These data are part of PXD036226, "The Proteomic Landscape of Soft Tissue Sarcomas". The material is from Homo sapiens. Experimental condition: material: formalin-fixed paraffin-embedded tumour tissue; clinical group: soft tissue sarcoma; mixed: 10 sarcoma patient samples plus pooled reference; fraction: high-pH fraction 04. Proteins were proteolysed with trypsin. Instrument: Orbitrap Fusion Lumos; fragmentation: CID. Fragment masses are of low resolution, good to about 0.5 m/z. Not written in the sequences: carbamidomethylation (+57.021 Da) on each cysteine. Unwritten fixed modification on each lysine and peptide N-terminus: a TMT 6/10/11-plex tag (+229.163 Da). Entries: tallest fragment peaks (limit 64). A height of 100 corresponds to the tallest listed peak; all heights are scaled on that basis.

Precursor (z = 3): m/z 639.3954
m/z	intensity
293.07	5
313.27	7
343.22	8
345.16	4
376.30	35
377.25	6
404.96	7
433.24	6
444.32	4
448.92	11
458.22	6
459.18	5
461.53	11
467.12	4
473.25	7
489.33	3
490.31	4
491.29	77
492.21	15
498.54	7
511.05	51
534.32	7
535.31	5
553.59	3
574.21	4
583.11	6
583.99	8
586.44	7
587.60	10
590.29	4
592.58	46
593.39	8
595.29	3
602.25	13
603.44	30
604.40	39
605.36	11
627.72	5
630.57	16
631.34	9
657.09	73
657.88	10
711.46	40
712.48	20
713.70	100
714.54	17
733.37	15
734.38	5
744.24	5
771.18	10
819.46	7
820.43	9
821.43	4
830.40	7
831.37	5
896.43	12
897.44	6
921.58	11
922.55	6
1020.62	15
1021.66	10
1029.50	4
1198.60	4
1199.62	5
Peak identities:
343.22 b1
376.30 y1
377.25 y1 iso1
448.92 y5(2+)
461.53 b7(2+)
473.25 y2-18
491.29 y2
492.21 y2 iso1
511.05 b8(2+)
586.44 y3-18
592.58 b9(2+)
603.44 y8(2+)
604.40 y3
605.36 y3 iso1
657.09 b10(2+)
711.46 b5
712.48 b5 iso1
713.70 b11(2+)
733.37 y4
734.38 y4 iso1
771.18 b12(2+)
896.43 y5
897.44 y5 iso1
921.58 b7
922.55 b7 iso1
1020.62 b8
1021.66 b8 iso1
Leading candidate: LPTGIPIVYELDK
Estimated confidence: secure
Formula: C85[13C]8H152N16[15N]2O24
Calculated monoisotopic mass: 1915.1436 Da
Precursor error: +10.8 ppm
Bonds covered: 8 of 12
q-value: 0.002
Cleavage: one end was not made by the enzyme